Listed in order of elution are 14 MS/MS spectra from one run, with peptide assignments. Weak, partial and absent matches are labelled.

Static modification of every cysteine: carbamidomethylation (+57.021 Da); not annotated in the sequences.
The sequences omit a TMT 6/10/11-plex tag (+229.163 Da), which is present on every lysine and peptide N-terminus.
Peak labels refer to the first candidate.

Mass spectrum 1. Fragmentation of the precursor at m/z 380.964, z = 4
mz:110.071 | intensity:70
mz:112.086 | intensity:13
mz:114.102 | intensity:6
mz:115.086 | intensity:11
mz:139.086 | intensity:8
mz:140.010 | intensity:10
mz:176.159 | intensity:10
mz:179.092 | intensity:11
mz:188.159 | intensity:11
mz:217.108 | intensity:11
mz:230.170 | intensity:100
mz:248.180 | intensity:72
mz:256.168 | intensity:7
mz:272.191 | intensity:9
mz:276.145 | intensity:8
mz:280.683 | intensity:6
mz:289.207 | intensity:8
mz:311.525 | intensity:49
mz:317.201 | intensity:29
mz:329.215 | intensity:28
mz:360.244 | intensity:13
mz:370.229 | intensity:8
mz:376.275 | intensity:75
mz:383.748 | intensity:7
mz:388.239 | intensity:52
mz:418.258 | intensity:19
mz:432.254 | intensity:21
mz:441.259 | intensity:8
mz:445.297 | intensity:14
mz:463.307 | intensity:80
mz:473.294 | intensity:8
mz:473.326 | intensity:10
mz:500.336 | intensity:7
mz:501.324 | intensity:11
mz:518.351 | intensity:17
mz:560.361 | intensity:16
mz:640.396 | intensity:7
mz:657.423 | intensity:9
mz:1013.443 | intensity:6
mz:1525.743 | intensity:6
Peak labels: 376.275: y1 +K, 463.307: y2 +S, 560.361: y3 +P, 280.683: y3²⁺, 317.201: b1 +S, 388.239: b2 +A, 501.324: b3 +I, 657.423: b4 +R, 329.215: b4²⁺, 445.297: y2-H2O, 370.229: b2-H2O, 640.396: b4-NH3, 432.254: b6-H3PO4²⁺, 289.207: a1, 360.244: a2, 473.326: a3, 110.071: immonium H, 112.086: immonium R-NH3, 230.170: cleaved tag
Likeliest peptide: SAIRHS(+79.97)PSK
Conf.: very strong
Other candidates: n/a

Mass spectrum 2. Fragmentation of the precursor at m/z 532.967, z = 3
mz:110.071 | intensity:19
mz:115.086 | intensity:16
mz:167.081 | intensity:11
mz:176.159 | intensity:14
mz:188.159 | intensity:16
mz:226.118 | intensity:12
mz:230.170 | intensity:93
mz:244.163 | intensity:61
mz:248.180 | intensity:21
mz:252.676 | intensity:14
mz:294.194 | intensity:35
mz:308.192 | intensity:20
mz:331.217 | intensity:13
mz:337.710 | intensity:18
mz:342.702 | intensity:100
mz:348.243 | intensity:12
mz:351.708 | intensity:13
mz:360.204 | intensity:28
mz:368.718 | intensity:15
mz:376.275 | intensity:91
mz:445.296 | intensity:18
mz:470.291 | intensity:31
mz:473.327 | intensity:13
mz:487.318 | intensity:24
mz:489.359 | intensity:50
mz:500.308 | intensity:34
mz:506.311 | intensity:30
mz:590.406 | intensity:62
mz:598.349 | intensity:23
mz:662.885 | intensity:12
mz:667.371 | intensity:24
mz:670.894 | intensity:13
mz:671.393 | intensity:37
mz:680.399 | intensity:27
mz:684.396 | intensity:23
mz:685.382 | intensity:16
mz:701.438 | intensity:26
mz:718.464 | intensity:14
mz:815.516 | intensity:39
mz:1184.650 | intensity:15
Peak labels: 376.275: y1 +K, 489.359: y2 +L, 590.406: y3 +T, 718.464: y4 +Q, 815.516: y5 +P, 331.217: b1 +T, 487.318: b2 +R, 244.163: b2²⁺, 308.192: b3²⁺ +Q, 701.438: y4-NH3, 470.291: b2-NH3, 598.349: b3-NH3, 684.396: b4-H3PO4, 342.702: b4-H3PO4²⁺, 500.308: p-H3PO4³⁺, 226.118: internal-PQ, 230.170: cleaved tag
Likeliest peptide: TRQS(+79.97)PQTLK
Conf.: very strong
Other candidates: n/a

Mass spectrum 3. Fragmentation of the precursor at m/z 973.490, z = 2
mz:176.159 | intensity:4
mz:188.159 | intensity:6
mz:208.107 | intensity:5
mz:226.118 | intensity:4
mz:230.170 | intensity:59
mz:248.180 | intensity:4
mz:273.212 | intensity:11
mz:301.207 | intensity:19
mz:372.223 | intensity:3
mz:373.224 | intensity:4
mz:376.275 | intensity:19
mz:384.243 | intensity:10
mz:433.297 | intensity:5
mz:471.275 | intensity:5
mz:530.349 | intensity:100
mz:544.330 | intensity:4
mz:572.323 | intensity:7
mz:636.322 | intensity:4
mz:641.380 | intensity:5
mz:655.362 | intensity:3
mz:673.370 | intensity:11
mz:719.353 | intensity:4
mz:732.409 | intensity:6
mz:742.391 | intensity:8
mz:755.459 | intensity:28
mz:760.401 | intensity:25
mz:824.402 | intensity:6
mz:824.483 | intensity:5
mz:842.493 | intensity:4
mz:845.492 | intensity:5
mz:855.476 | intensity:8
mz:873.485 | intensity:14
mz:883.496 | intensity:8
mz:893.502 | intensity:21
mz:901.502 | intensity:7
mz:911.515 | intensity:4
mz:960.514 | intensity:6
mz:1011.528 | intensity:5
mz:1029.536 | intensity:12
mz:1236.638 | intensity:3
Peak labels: 376.275: y1 +K, 433.297: y2 +G, 530.349: y3 +P, 755.459: y5 +PQ, 842.493: y6 +S, 301.207: b1 +A, 636.322: b4 +M(+15.99)ST, 824.402: b6 +TS, 641.380: y4-NH3, 824.483: y6-H2O, 911.515: y7-H3PO4, 384.243: b2-CH4SO, 471.275: b3-CH4SO, 572.323: b4-CH4SO, 673.370: b5-CH4SO, 719.353: b5-H2O, 760.401: b6-CH4SO, 873.485: b7-CH4SO, 273.212: a1, 226.118: internal-PQ, 230.170: cleaved tag
Likeliest peptide: AM(+15.99)STTSIS(+79.97)SPQPGK
Conf.: weak
Other candidates: AM(+15.99)STTSISS(+79.97)PQPGK (weak)
The doubt is over which residue is modified.

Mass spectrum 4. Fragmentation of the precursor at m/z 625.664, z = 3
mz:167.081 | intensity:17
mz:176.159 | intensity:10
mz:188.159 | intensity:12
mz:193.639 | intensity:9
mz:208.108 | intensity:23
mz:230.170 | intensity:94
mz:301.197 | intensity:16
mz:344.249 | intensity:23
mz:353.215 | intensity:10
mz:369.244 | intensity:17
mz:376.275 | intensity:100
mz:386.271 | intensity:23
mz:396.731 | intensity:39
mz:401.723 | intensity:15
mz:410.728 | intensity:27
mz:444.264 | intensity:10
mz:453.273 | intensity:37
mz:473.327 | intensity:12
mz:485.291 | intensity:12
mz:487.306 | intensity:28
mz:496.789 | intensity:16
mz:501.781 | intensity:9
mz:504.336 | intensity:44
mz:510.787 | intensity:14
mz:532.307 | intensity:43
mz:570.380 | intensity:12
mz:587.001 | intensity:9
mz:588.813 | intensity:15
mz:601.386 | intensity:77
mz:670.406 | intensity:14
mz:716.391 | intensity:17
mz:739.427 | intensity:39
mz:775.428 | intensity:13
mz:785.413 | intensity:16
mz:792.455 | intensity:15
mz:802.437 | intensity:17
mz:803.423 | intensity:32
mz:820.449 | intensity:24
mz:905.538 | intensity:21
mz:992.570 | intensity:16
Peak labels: 376.275: y1 +K, 504.336: y2 +Q, 601.386: y3 +P, 301.197: y3²⁺, 386.271: b1 +R, 193.639: b1²⁺, 820.449: b5, 410.728: b5²⁺, 510.787: b7²⁺ +IS, 487.306: y2-NH3, 670.406: y4-H3PO4, 532.307: b2-NH3, 716.391: b4-NH3, 802.437: b5-H2O, 803.423: b5-NH3, 401.723: b5-H2O²⁺, 501.781: b7-H2O²⁺, 588.813: b9-H3PO4²⁺, 792.455: a5, 230.170: cleaved tag
Likeliest peptide: RYPSSISSS(+79.97)PQK
Conf.: moderate
Other candidates: RYPSSIS(+79.97)SSPQK (very weak); RYPSSISS(+79.97)SPQK (very weak)
The doubt is over which residue is modified.

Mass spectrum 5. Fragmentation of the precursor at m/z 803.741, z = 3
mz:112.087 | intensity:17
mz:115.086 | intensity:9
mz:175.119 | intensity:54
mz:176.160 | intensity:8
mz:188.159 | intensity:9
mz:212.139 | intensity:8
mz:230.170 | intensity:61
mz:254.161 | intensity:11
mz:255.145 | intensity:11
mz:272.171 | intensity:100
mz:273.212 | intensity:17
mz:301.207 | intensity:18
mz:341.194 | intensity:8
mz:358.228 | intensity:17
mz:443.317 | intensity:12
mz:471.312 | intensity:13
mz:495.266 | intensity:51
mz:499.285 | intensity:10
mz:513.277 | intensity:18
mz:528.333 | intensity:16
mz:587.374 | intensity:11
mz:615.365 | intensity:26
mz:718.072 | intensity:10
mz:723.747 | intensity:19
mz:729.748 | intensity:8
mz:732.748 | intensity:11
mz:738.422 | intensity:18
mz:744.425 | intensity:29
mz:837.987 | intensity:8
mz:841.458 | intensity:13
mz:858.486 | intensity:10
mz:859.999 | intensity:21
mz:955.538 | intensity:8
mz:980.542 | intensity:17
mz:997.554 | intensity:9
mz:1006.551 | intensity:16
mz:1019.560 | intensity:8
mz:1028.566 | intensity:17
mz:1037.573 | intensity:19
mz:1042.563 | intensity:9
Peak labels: 175.119: y1 +R, 272.171: y2 +P, 301.207: b1 +A, 358.228: b2 +G, 471.312: b3 +L, 528.333: b4 +G, 615.365: b5 +S, 841.458: b7 +PE, 997.554: b8 +R, 499.285: b8²⁺, 254.161: y2-H2O, 255.145: y2-NH3, 341.194: y3-H3PO4, 495.266: y5-H3PO4, 980.542: b8-NH3, 859.999: b13-H3PO4²⁺, 273.212: a1, 443.317: a3, 587.374: a5, 112.087: immonium R-NH3, 230.170: cleaved tag
Likeliest peptide: AGLGSPERPPKTS(+79.97)PGS(+79.97)PR
Conf.: strong
Other candidates: n/a

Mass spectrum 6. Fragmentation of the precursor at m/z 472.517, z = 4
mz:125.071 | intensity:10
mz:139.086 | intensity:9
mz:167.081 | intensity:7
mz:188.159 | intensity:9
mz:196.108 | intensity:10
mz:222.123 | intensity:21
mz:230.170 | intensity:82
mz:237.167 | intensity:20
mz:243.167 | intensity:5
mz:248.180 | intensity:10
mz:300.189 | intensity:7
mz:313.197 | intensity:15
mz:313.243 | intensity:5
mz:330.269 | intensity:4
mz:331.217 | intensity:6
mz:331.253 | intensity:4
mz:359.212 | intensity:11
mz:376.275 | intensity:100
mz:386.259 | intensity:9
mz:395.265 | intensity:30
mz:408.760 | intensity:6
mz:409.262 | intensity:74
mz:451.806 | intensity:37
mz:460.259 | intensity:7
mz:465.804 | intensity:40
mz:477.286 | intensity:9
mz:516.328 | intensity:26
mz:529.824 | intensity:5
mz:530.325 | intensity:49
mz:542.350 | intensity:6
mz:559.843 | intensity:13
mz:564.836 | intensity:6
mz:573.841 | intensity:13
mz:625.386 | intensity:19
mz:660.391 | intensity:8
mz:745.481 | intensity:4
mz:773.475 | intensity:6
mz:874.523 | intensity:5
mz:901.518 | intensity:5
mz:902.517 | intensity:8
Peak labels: 376.275: y1 +K, 237.167: y2²⁺ +P, 359.212: b1 +E, 460.259: b2 +T, 409.262: b3²⁺ +K, 465.804: b4²⁺ +L, 530.325: b5²⁺ +E, 573.841: b6²⁺ +S, 542.350: y3-H3PO4, 564.836: b6-H2O²⁺, 331.217: a1, 230.170: cleaved tag
Likeliest peptide: ETKLESTS(+79.97)PK
Conf.: moderate
Other candidates: ETKLES(+79.97)TSPK (very weak); ETKLEST(+79.97)SPK (very weak)
The doubt is over which residue is modified.

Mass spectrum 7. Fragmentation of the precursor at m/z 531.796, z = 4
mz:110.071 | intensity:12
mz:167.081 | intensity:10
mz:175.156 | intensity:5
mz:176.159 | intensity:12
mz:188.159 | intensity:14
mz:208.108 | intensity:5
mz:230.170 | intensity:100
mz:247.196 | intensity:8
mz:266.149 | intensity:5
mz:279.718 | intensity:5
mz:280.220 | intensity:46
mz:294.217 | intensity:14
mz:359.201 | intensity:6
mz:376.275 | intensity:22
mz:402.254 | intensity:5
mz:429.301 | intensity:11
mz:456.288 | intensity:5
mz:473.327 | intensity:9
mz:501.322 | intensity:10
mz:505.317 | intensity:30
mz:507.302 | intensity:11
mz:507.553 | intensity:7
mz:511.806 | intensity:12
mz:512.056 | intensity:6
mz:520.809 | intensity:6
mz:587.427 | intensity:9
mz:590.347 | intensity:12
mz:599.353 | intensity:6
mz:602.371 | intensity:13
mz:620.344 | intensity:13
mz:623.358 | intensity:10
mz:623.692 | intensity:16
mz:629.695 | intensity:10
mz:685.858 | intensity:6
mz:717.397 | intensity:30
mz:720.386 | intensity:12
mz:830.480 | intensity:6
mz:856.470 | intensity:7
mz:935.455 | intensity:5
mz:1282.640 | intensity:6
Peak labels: 376.275: y1 +K, 505.317: y2 +E, 620.344: y3 +D, 717.397: y4 +P, 359.201: y4²⁺, 830.480: y5 +L, 587.427: b1 +K, 294.217: b1²⁺, 720.386: y11-H3PO4²⁺, 456.288: b5-H3PO4²⁺, 520.809: b6-H3PO4²⁺, 507.302: p-H3PO4⁴⁺, 230.170: cleaved tag, 507.553: p-H3PO4⁴⁺ iso1
Likeliest peptide: KPSAS(+79.97)ERLPDEK
Conf.: weak
Other candidates: KPS(+79.97)ASERLPDEK (weak)
The doubt is over which residue is modified.

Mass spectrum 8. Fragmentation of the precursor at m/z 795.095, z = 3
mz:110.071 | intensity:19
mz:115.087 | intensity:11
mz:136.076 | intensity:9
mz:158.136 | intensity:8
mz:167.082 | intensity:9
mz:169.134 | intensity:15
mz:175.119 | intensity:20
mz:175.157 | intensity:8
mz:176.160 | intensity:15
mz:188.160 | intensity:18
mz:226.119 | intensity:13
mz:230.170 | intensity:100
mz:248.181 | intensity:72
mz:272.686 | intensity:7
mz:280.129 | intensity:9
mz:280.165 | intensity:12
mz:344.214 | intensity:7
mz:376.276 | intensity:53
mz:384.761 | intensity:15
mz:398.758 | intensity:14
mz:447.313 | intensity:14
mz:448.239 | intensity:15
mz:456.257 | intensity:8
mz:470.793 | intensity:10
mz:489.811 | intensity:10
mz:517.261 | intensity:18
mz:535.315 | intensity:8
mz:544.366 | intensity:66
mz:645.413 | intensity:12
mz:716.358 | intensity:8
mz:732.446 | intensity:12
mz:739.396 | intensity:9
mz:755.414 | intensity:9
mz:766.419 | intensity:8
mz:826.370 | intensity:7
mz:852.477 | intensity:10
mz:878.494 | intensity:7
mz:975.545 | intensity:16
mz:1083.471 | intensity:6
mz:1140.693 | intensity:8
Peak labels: 376.276: y1 +K, 447.313: y2 +A, 544.366: y3 +P, 272.686: y3²⁺, 645.413: y4 +T, 732.446: y5 +S, 535.315: b8²⁺, 739.396: b5-NH3, 852.477: b6-NH3, 230.170: cleaved tag
Likeliest peptide: ESRPGLVTVTS(+79.97)SQSTPAK
Conf.: very weak
Other candidates: ESRPGLVTVTSS(+79.97)QSTPAK (very weak); ESRPGLVTVT(+79.97)SSQSTPAK (very weak)
The doubt is over which residue is modified.

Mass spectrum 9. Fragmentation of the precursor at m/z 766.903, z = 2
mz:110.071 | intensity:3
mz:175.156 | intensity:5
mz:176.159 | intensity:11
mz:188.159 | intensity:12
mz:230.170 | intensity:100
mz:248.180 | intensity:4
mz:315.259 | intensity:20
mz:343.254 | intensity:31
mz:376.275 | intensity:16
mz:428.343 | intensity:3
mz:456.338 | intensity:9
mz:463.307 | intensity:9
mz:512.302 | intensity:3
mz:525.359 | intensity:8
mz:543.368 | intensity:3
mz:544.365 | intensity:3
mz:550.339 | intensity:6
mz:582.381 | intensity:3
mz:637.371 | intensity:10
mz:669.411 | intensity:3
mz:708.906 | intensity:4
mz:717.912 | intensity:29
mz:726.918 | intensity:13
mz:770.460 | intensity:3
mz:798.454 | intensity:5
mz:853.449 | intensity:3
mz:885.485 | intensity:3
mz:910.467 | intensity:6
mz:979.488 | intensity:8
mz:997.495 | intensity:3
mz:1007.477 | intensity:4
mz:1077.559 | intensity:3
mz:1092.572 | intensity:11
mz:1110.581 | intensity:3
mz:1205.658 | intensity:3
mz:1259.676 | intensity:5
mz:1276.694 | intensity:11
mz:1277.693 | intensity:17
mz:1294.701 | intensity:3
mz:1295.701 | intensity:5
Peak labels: 376.275: y1 +K, 463.307: y2 +S, 550.339: y3 +S, 637.371: y4 +S, 853.449: y6 +SE, 910.467: y7 +G, 343.254: b1 +L, 456.338: b2 +L, 979.488: y8-H3PO4, 1092.572: y9-H3PO4, 525.359: b3-H3PO4, 582.381: b4-H3PO4, 669.411: b5-H3PO4, 798.454: b6-H3PO4, 885.485: b7-H3PO4, 315.259: a1, 428.343: a2, 717.912: p-H3PO4²⁺, 230.170: cleaved tag
Likeliest peptide: LLS(+79.97)GSESSSK
Conf.: very strong
Other candidates: n/a

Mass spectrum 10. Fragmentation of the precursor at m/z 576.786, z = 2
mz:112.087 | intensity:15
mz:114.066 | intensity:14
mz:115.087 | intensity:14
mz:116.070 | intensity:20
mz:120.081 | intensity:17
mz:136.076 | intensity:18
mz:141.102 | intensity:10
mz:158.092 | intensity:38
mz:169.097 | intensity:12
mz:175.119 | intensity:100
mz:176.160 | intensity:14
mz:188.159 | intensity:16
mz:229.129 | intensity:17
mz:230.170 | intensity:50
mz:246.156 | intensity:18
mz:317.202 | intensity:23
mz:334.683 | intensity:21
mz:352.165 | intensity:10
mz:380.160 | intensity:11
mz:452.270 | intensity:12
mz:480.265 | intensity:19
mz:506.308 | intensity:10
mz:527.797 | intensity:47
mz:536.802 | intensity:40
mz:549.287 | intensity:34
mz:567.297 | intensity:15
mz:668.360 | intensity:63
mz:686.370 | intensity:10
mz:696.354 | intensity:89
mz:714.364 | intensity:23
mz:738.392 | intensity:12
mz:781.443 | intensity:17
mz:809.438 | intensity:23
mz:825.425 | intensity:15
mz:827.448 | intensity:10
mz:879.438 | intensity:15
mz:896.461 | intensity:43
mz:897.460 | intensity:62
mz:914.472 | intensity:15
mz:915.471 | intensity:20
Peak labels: 175.119: y1 +R, 246.156: y2 +A, 506.308: y4 +FI, 317.202: b1 +S, 480.265: b2 +Y, 158.092: y1-NH3, 229.129: y2-NH3, 738.392: y6-H3PO4, 549.287: b3-H3PO4, 696.354: b4-H3PO4, 809.438: b5-H3PO4, 452.270: a2, 527.797: p-H3PO4²⁺, 112.087: immonium R-NH3, 120.081: immonium F, 136.076: immonium Y, 230.170: cleaved tag
Likeliest peptide: SYS(+79.97)FIAR
Conf.: very strong
Other candidates: n/a

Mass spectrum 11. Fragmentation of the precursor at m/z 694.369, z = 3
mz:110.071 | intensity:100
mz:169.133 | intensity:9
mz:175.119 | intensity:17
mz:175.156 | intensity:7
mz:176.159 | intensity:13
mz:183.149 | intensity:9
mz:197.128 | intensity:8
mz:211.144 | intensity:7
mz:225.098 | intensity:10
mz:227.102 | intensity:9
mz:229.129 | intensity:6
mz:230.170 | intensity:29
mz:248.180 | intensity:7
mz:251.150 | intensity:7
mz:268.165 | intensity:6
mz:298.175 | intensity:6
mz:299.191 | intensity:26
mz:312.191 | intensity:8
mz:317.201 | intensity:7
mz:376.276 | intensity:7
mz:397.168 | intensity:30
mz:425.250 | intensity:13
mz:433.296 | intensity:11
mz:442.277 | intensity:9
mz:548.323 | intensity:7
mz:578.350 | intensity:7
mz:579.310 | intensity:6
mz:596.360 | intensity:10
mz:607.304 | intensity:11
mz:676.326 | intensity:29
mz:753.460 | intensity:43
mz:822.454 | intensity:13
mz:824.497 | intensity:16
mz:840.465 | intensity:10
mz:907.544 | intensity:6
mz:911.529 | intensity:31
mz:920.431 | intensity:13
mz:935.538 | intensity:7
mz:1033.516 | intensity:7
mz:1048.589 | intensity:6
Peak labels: 175.119: y1 +R, 442.277: y4 +PVA, 753.460: y7 +PLT, 824.497: y8 +A, 911.529: y9 +S, 1048.589: y10 +H, 397.168: b1 +S(+79.97), 607.304: b3 +PI, 920.431: b6 +SPE, 1033.516: b7 +L, 229.129: y2-NH3, 425.250: y4-NH3, 596.360: b4-H3PO4, 676.326: b4-H2O, 822.454: b6-H3PO4, 935.538: b7-H3PO4, 579.310: a3, 169.133: internal-PV-CO, 183.149: internal-PI-CO, 197.128: internal-PV, 211.144: internal-PI, 225.098: internal-HS, 227.102: internal-PE, 251.150: internal-LH, 268.165: internal-PVA, 298.175: internal-PIS, 312.191: internal-PLT, 110.071: immonium H, 230.170: cleaved tag
Likeliest peptide: S(+79.97)PISPELHSAPLTPVAR
Conf.: very strong
Other candidates: n/a

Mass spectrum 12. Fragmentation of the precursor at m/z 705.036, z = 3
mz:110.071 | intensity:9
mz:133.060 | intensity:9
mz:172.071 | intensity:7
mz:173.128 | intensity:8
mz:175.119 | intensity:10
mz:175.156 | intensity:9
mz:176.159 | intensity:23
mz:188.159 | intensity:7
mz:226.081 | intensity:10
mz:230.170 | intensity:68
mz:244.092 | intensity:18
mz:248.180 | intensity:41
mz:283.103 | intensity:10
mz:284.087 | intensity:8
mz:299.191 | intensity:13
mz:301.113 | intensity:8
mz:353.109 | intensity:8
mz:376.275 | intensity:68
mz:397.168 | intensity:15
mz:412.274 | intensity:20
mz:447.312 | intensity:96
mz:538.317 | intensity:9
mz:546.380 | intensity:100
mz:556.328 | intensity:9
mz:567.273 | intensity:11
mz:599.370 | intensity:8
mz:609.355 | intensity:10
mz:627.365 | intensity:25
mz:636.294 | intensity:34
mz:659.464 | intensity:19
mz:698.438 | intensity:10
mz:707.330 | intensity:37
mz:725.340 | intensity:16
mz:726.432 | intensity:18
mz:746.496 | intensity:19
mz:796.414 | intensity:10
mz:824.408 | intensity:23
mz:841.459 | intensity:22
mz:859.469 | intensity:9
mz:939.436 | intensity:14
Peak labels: 376.275: y1 +K, 447.312: y2 +A, 546.380: y3 +V, 659.464: y4 +I, 746.496: y5 +S, 397.168: b1 +S(+79.97), 567.273: b3 +IG, 725.340: b5 +SA, 824.408: b6 +V, 939.436: b7 +D, 412.274: b2-H3PO4, 556.328: b4-H3PO4, 636.294: b4-H2O, 627.365: b5-H3PO4, 707.330: b5-H2O, 726.432: b6-H3PO4, 841.459: b7-H3PO4, 796.414: a6, 172.071: internal-GN, 244.092: internal-DQ, 301.113: internal-DQG, 230.170: cleaved tag
Likeliest peptide: S(+79.97)IGSAVDQGNESIVAK
Conf.: very strong
Other candidates: n/a

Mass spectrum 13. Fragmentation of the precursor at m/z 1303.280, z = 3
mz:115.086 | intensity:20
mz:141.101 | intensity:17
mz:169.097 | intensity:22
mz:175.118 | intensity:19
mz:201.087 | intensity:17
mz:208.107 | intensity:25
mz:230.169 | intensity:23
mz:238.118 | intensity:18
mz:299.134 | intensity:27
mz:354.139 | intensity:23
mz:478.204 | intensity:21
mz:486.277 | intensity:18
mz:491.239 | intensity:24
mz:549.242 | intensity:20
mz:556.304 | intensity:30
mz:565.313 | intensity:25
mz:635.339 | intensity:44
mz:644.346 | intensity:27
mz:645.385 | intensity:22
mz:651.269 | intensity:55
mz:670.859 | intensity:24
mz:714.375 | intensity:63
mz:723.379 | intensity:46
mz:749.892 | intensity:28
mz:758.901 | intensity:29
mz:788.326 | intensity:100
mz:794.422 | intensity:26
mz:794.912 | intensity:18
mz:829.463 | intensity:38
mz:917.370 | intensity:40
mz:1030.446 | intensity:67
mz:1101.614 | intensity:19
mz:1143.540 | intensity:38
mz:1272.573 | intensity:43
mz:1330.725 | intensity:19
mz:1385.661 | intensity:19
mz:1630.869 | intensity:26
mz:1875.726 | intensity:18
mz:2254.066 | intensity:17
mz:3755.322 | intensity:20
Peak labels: 175.118: y1 +R, 491.239: y4 +GVC, 651.269: y5 +C, 788.326: y6 +H, 917.370: y7 +E, 1030.446: y8 +L, 1143.540: y9 +L, 1272.573: y10 +E, 1385.661: y11 +L, 645.385: b4, 829.463: b6 +PS, 486.277: b8²⁺ +AA, 565.313: b10²⁺ +AS, 644.346: b12²⁺ +AS, 723.379: b14²⁺ +AS, 758.901: b15²⁺ +A, 794.422: b16²⁺ +A, 556.304: b10-H2O²⁺, 635.339: b12-H2O²⁺, 670.859: b13-H2O²⁺, 714.375: b14-H2O²⁺, 749.892: b15-H2O²⁺, 141.101: internal-AP-CO, 169.097: internal-AP, 201.087: internal-AE, 230.169: cleaved tag
Likeliest peptide: RSTAPSAAASASASAAASS(+79.97)PAGGGAEALELLEHCGVCR
Conf.: weak
Other candidates: RSTAPSAAASASASAAAS(+79.97)SPAGGGAEALELLEHCGVCR (very weak); RSTAPSAAASAS(+79.97)ASAAASSPAGGGAEALELLEHCGVCR (very weak); RSTAPSAAAS(+79.97)ASASAAASSPAGGGAEALELLEHCGVCR (very weak)
The doubt is over which residue is modified.

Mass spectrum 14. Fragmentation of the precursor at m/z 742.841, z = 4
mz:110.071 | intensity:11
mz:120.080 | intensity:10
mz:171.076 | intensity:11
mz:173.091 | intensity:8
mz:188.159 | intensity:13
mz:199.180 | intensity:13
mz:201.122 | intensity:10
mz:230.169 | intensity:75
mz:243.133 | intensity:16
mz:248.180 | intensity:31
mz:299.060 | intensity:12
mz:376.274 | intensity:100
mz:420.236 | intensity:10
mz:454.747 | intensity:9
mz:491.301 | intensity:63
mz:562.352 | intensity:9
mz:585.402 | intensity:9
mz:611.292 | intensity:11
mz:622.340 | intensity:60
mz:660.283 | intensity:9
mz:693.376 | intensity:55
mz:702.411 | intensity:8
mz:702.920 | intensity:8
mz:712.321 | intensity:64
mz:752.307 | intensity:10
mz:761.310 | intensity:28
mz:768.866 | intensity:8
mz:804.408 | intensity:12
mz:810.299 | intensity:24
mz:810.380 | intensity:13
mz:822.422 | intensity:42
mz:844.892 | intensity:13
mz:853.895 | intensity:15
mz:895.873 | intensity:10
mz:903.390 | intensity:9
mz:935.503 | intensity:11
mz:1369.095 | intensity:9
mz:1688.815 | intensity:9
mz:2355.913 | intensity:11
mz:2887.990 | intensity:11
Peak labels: 376.274: y1 +K, 491.301: y2 +D, 622.340: y3 +M, 693.376: y4 +A, 822.422: y5 +E, 935.503: y6 +I, 702.411: b5, 420.236: b6²⁺ +H, 810.299: b12²⁺, 804.408: y5-H2O, 454.747: b7-H3PO4²⁺, 660.283: b10-H3PO4²⁺, 761.310: b12-H3PO4²⁺, 201.122: internal-SL, 243.133: internal-IE, 110.071: immonium H, 230.169: cleaved tag
Likeliest peptide: ASSARHS(+79.97)S(+79.97)EDSDITSLIEAMDK
Conf.: strong
Other candidates: ASSARHS(+79.97)SEDS(+79.97)DITSLIEAMDK (very weak)
The doubt is over which residue is modified.

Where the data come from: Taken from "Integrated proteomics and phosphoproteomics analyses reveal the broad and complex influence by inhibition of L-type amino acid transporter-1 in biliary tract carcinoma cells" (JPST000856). The sample derives from Homo sapiens. Peptides were generated by digestion with trypsin. MS/MS acquired on Q Exactive.